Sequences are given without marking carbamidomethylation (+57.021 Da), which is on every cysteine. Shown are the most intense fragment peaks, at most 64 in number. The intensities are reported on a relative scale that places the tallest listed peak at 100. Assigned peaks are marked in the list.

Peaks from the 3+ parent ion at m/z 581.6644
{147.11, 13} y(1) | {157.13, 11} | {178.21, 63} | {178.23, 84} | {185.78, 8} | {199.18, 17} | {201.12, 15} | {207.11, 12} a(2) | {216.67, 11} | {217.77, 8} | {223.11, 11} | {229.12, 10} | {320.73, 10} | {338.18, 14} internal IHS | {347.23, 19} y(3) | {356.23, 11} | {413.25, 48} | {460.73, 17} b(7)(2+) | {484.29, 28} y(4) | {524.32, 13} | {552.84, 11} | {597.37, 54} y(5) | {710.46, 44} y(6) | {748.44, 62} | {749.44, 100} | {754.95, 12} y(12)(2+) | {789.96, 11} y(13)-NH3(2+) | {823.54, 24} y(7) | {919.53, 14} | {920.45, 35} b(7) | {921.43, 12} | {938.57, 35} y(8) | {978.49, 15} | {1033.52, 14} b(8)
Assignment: FSK(gg)SQLDIIIHSLK (99%)
Formula: C79H131N21O23
Calculated monoisotopic mass: 1741.9727 Da
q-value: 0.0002
Observed mass: 1741.971 Da
Order taken from the database: F1-S2, K3-L6, S12-L13

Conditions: Source species: Homo sapiens. Sample details: strain: HEK293T; material: cells; genotype: mysterin RZ finger mutant (H4509A) overexpression; extract: K-ε-GG ubiquitin remnant peptide enrichment. Cleavage enzyme: trypsin. Precursors were fragmented using HCD; instrument: Orbitrap Fusion Lumos.